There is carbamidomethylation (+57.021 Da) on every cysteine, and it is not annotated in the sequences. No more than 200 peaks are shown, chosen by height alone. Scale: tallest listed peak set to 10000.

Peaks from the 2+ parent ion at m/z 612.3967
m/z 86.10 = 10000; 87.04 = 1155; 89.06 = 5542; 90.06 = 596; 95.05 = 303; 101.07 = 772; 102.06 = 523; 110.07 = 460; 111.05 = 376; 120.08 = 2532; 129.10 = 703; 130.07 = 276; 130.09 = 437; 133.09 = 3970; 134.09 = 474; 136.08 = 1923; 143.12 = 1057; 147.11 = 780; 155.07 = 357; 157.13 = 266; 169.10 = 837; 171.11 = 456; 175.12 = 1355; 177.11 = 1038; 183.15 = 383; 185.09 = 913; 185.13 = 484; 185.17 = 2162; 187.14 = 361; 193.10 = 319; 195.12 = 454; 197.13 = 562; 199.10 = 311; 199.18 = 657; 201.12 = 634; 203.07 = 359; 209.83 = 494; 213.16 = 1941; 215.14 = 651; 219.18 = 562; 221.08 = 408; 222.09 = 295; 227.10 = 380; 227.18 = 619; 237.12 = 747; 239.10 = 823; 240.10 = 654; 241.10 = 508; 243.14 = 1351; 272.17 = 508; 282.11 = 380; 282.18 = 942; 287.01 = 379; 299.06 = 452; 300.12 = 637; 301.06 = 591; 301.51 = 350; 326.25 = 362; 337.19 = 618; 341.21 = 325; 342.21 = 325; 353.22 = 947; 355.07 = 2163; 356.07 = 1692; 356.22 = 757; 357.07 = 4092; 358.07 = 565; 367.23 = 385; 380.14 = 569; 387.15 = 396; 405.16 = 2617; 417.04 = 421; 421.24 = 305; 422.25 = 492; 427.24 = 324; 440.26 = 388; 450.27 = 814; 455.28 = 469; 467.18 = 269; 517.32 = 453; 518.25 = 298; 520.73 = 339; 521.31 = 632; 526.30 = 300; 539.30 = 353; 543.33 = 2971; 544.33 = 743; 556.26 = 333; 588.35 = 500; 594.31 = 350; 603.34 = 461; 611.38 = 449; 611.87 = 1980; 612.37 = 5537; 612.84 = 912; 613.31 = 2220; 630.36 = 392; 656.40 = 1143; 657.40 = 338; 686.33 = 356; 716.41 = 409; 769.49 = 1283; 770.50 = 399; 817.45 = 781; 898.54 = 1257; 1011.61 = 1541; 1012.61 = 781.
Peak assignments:
mz,ion
86.10,imm L/I
543.33,y5
185.17,a2
213.16,b2
1011.61,y9
175.12,y1
769.49,y7
898.54,y8
656.40,y6
1012.61,y9 13C
356.22,int(LEL)
544.33,y5 13C
102.06,imm E
272.17,y5++
455.28,b4
770.50,y7 13C
326.25,b3
342.21,int(VLE)
526.30,y5-NH3
Possible identities:
  LVLELLPTGLR [0.99]
Modifications: none
Elemental formula: C57H102N14O15
Calculated monoisotopic mass: 1222.7649 Da
Error: +11.4 ppm
Share of listed intensity explained: 28%
Backbone bonds with an ion: 6 of 10
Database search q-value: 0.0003
Order not fixed by the main ion series: L1-V2, P7-L10

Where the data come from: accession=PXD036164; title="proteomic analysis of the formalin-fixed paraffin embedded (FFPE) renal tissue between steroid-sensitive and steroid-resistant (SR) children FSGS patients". Origin (species): Homo sapiens. The sample: material: kidney biopsy, formalin-fixed paraffin-embedded; clinical group: focal segmental glomerulosclerosis (children). Proteolytic enzyme: trypsin. The mass spectrometer used was Q Exactive HF, with HCD as the fragmentation method.